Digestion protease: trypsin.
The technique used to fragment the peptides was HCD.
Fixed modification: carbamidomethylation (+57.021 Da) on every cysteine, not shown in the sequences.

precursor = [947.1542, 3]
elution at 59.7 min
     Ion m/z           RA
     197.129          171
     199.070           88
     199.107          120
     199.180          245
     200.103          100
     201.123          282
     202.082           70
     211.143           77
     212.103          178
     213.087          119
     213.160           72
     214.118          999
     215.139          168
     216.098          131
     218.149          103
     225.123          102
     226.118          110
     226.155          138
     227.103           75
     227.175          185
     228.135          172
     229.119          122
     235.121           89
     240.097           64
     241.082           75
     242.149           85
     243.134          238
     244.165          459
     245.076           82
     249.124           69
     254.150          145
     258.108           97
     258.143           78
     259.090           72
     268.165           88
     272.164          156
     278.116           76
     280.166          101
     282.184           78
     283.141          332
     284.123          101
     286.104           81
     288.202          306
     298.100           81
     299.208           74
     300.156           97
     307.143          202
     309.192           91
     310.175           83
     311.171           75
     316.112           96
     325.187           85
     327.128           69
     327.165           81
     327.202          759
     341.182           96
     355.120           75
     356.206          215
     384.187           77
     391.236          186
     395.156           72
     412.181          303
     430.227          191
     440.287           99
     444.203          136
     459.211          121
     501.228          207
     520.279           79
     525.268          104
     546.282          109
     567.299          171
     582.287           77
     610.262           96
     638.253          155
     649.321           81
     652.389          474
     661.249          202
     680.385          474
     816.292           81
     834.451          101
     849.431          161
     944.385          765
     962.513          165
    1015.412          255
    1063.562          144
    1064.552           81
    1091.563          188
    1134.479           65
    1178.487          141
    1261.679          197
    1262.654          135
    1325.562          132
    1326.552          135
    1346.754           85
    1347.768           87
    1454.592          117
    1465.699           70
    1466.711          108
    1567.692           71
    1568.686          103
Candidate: AQRPNIPGQELGITSDEALSLEEFPK
Match confidence: very high, 99%
Other contenders: none in contention
Elemental formula: C124H199N33O43
Monoisotopic mass: 2838.4400 Da
Error: +0.3 ppm
Matched intensity: 23%
Backbone bonds with an ion: 14 of 25
Residues the ladder does not order: A1-Q2, P4-N5, P7-G8, L11-G12, T14-L19, S20-L21, P25-K26
Marked peaks: 244.165 = y2; 391.236 = y3; 520.279 = y4; 649.321 = y5; 849.431 = y7; 1465.699 = y13; 200.103 = b2; 356.206 = b3; 567.299 = b5; 680.385 = b6; 834.451 = b8; 962.513 = b9; 1091.563 = b10; 546.282 = b10²⁺; 1261.679 = b12; 226.155 = y2-H2O; 652.389 = a6; 1063.562 = a10; 1466.711 = y13+i